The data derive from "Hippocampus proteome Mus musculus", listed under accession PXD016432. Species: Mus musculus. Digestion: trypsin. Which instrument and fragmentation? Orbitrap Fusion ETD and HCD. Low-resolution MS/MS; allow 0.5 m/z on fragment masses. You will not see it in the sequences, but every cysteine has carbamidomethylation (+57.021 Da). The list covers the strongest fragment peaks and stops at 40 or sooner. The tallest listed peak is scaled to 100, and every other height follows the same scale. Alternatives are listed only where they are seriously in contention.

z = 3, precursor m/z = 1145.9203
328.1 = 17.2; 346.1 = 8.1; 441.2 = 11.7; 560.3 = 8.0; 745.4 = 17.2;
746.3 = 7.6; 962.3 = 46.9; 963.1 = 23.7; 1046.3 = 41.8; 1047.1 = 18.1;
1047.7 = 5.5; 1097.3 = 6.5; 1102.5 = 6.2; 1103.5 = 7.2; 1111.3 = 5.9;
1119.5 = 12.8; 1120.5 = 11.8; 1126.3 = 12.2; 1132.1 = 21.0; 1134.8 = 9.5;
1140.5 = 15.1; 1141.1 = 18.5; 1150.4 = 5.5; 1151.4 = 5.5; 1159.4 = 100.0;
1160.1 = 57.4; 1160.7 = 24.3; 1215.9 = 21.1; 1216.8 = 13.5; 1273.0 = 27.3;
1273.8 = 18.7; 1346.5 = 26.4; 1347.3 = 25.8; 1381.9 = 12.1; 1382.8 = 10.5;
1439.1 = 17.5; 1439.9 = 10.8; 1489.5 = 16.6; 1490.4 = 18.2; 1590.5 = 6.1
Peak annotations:
- y17++, 962.3
- y19++ +PA, 1046.3
- y21++ +PE, 1159.4
- y22++ +L, 1215.9
- y23++ +N, 1273.0
- y24++ +F, 1346.5
- y25++ +A, 1381.9
- y26++ +N, 1439.1
- y27++ +T, 1489.5
- b3 +[Carbamyl]-SQS, 346.1
- b5 +LT, 560.3
- b7 +NA, 745.4
- b10 +FNL, 1119.5
- y21-H2O++, 1150.4
- b3-H2O, 328.1
- b4-H2O, 441.2
- b7 iso1, 746.3
Proposed peptide: [Carbamyl]-SQSLTNAFNLPEPAPPRPSLSQDEVKAETIR
Est. probability: 40%
Precursor neutral mass: 3434.739 Da